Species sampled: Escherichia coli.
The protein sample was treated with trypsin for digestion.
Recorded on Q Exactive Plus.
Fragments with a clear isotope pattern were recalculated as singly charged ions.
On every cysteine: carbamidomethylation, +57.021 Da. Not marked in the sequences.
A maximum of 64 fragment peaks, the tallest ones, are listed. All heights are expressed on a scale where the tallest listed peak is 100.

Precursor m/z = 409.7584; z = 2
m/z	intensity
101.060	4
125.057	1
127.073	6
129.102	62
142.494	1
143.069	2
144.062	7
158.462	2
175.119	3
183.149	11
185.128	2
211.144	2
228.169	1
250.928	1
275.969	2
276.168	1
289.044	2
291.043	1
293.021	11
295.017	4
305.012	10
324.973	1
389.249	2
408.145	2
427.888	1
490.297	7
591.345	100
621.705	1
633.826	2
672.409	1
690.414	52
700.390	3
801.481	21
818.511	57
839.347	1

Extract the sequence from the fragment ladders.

With m/z 409.7584 and charge 2+, the precursor has a neutral mass of 817.502 Da.

From the C-terminus, the y series, with water plus one proton (19.018) as its origin:
y1 175.119: +156.101 = R
y2 276.168: +101.049 = T
y3 389.249: +113.081 = L/I
y4 490.297: +101.048 = T
y5 591.345: +101.048 = T
y6 690.414: +99.069 = V
MH+ minus the last y ion: 128.10 = K

The peptide KVTTLTR is the match, with a theoretical mass of 817.502 Da. Note that the steps do not separate L from I.

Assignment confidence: confident, 99%
Fragment annotation:
* 175.119 = y1
* 211.144 = b2-NH3
* 228.169 = b2
* 276.168 = y2
* 389.249 = y3
* 490.297 = y4
* 591.345 = y5
* 672.409 = y6-H2O
* 690.414 = y6
* 818.511 = parent